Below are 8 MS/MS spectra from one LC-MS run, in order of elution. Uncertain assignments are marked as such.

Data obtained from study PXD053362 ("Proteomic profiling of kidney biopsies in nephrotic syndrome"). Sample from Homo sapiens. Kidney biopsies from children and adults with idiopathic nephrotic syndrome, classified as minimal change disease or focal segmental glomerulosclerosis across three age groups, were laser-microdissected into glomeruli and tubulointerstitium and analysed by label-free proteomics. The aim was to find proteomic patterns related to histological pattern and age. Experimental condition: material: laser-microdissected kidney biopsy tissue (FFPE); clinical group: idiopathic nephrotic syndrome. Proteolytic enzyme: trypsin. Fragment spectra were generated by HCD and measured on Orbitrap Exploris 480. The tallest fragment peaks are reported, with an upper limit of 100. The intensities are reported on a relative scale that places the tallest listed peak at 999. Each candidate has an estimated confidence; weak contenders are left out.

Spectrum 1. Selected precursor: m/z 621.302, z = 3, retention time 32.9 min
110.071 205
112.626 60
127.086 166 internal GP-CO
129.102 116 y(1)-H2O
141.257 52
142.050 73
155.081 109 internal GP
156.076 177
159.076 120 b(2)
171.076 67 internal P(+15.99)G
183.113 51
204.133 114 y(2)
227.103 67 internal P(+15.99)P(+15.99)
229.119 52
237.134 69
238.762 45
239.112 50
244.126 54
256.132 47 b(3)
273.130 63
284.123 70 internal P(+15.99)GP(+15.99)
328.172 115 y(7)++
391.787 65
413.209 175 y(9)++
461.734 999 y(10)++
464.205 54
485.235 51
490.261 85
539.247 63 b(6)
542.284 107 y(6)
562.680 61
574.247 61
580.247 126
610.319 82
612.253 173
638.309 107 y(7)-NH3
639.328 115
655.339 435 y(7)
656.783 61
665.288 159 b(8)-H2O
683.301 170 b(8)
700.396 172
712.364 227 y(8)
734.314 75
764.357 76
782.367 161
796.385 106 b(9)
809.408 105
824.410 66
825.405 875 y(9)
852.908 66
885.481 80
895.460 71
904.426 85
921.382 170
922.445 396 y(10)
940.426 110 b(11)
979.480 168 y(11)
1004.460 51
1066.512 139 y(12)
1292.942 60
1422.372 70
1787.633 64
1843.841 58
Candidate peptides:
* TGPP(+15.99)GP(+15.99)SGISGPP(+15.99)GP(+15.99)P(+15.99)GPAGK [toss-up]
* TGP(+15.99)P(+15.99)GPSGISGPP(+15.99)GP(+15.99)P(+15.99)GPAGK [long shot]
* TGPP(+15.99)GP(+15.99)SGISGPP(+15.99)GPP(+15.99)GP(+15.99)AGK [long shot]
Too few site-determining ions to place the modification firmly.

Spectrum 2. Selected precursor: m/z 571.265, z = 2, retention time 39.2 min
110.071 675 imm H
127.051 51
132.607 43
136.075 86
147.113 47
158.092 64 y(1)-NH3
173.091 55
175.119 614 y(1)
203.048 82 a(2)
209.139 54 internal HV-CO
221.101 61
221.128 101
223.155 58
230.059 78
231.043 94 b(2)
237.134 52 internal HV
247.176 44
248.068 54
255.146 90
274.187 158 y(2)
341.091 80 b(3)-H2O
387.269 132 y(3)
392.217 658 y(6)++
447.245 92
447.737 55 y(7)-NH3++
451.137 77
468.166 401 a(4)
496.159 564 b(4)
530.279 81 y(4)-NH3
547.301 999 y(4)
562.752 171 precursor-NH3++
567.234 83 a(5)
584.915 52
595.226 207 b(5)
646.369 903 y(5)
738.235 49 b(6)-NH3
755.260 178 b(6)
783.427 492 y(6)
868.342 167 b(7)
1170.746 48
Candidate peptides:
* C(+39.99)SQHVC(+57.02)LVR [likely]

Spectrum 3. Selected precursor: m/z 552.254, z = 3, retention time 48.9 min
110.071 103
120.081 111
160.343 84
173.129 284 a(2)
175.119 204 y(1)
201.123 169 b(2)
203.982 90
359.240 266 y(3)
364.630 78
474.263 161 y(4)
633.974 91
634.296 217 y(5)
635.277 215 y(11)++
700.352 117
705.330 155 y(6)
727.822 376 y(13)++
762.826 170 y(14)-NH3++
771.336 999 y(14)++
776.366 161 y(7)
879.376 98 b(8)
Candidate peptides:
* ISGQEVNEAAC(+57.02)DIAR + a sodium ion in place of a proton (+21.982 Da) (site open) [very likely]
Taxon: Homo sapiens

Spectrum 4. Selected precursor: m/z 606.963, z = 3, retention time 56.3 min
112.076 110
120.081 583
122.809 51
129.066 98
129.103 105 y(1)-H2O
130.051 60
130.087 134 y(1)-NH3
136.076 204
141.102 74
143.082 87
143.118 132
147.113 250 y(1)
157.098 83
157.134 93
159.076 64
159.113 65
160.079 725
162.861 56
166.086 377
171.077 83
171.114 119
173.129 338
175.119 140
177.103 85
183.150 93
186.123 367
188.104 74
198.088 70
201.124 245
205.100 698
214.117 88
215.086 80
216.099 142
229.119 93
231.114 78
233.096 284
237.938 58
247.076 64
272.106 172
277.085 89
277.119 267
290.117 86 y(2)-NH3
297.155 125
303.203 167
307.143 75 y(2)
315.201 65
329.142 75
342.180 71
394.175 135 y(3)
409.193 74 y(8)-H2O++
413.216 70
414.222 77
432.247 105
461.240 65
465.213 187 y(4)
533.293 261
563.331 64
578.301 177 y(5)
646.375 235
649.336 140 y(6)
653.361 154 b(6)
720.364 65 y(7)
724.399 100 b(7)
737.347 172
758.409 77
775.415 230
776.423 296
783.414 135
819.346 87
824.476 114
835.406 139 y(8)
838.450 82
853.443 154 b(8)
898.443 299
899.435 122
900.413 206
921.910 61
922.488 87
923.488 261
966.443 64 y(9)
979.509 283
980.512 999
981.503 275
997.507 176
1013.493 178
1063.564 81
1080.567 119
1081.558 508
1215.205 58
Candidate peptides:
* (+27.99)-VPQATKAEMDAAIASC(+57.02)K [long shot]
* VPQATK(+27.99)AEMDAAIASC(+57.02)K [long shot]
Too few site-determining ions to place the modification firmly.

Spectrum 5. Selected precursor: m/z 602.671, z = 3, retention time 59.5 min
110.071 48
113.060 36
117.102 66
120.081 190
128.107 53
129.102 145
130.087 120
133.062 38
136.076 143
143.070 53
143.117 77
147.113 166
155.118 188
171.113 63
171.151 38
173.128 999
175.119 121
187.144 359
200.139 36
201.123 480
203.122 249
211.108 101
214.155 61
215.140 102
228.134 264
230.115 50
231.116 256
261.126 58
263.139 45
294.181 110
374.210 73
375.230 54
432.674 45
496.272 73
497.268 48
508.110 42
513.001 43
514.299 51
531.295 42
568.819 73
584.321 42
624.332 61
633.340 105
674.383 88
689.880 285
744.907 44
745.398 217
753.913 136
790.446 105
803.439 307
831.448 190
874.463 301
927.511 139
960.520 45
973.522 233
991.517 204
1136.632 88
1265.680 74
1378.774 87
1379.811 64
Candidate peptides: no reliable match

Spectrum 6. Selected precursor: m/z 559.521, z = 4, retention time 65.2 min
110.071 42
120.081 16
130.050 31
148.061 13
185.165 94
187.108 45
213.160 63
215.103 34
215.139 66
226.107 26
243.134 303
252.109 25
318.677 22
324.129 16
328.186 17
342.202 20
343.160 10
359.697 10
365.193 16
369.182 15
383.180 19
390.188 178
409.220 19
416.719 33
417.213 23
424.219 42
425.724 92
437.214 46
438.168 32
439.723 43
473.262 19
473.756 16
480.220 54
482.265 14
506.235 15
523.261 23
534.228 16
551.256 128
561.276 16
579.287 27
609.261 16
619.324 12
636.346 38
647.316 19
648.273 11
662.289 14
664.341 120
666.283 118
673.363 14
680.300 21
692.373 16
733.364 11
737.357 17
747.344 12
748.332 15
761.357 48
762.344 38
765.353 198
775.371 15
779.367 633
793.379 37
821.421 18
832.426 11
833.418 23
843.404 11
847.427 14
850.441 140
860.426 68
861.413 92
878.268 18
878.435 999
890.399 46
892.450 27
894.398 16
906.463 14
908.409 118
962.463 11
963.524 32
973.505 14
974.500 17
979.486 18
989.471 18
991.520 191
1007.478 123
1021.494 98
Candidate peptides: no confident match

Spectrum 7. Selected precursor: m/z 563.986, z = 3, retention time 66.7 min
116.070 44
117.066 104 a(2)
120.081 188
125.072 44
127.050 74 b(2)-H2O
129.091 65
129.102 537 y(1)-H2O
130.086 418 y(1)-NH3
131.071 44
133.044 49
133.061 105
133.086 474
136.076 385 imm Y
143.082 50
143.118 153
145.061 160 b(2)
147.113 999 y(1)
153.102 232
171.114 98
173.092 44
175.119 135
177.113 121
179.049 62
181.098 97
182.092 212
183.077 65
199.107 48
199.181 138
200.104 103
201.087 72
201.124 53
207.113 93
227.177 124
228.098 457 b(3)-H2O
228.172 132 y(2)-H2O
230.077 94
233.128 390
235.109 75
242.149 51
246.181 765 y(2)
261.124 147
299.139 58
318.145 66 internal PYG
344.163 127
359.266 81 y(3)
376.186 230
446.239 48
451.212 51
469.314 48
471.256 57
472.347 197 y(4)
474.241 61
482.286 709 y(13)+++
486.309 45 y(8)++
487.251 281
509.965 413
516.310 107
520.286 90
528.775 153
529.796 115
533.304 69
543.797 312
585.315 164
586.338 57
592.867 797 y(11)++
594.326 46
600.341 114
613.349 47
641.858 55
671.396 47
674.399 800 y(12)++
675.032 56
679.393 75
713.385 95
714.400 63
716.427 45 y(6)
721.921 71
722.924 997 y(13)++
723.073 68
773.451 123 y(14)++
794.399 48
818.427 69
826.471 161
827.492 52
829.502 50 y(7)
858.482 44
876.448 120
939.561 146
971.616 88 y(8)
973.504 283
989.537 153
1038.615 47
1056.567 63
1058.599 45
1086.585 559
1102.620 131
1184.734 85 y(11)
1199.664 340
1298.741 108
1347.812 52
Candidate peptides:
* GSTPYGGVK(+14.02)LEDLIVK [very likely]
Formula: C77H128N18O24
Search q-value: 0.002
Taxon: Homo sapiens

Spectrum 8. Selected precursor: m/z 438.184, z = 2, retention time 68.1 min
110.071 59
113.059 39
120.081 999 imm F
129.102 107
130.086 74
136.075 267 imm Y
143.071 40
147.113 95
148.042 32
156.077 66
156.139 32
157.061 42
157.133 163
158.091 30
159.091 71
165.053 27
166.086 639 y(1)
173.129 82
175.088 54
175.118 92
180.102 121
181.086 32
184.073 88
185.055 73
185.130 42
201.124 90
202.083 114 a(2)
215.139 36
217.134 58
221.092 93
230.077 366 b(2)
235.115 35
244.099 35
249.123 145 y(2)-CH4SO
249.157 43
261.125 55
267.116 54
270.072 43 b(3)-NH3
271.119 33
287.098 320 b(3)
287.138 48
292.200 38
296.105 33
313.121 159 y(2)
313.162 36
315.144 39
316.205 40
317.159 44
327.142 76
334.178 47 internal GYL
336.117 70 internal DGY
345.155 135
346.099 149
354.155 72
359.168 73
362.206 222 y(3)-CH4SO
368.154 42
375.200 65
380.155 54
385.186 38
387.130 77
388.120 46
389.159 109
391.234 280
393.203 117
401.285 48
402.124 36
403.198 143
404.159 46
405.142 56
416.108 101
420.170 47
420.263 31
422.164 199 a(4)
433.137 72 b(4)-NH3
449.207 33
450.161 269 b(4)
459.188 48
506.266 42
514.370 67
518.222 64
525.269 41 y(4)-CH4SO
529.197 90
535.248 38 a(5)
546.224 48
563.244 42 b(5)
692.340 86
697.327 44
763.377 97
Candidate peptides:
* NDGYLM(+15.99)F [very likely]
Formula: C39H54N8O13S
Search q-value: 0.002
Peptide ends: one end was not made by the enzyme